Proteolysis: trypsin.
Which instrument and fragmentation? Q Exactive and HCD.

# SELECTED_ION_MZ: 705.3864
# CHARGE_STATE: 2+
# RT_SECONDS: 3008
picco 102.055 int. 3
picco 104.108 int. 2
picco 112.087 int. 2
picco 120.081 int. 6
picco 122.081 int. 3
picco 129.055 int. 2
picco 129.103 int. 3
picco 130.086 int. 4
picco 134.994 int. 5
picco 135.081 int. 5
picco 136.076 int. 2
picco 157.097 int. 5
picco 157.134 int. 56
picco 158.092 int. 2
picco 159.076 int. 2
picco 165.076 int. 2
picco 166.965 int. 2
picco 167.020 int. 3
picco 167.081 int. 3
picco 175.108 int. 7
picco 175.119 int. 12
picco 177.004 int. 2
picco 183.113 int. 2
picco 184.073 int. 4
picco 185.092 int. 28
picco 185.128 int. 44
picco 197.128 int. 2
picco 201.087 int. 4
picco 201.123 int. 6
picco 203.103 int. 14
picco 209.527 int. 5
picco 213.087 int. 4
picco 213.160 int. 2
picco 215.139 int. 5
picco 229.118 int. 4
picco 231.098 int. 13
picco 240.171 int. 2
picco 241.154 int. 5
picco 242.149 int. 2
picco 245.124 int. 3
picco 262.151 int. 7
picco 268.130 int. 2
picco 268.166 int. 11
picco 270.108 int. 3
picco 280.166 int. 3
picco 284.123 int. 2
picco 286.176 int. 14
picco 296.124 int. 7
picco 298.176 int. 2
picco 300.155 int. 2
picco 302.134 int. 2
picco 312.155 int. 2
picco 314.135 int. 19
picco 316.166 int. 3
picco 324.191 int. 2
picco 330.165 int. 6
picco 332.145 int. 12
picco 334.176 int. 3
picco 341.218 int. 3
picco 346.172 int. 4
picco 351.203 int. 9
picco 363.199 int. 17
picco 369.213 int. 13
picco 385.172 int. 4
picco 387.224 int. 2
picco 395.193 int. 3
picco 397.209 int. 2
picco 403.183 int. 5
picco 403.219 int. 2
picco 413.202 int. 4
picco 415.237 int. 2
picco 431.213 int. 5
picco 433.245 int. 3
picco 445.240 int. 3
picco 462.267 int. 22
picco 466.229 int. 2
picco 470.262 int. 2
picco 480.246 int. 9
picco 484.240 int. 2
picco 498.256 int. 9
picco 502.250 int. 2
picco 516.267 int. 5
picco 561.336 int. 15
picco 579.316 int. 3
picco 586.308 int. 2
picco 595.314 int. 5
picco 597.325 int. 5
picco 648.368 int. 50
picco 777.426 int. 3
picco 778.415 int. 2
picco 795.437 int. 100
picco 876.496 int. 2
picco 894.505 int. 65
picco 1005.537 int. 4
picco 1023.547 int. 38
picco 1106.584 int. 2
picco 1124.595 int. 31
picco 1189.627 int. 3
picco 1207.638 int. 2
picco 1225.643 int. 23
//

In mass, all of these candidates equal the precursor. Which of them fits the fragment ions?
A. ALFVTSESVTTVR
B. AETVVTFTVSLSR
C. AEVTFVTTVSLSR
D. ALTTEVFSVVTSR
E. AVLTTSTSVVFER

D, sequence ALTTEVFSVVTSR.

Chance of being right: 0.99
Fragment matches:
175.12	y1
262.15	y2
363.20	y3
462.27	y4
561.34	y5
648.37	y6
795.44	y7
894.51	y8
1023.55	y9
1124.60	y10
1225.64	y11
185.13	b2
286.18	b3
387.22	b4
516.27	b5
158.09	y1-17
245.12	y2-17
346.17	y3-17
445.24	y4-17
777.43	y7-18
778.42	y7-17
876.50	y8-18
1005.54	y9-18
1106.58	y10-18
1207.64	y11-18
268.17	b3-18
369.21	b4-18
498.26	b5-18
597.33	b6-18
157.13	a2
175.11	int TT-28
183.11	int VT-18
185.09	int TT-18
197.13	int LT-18
201.12	int VT
203.10	int TT
213.09	int TE-18
215.14	int LT
229.12	int EV
231.10	int TE
312.16	int TEV-18
314.14	int TTE-18
316.17	int VFS-18
330.17	int TEV
332.15	int TTE
334.18	int VFS
431.21	int TTEV
433.25	int VFSV
102.06	immonium E
112.09	immonium R-17
120.08	immonium F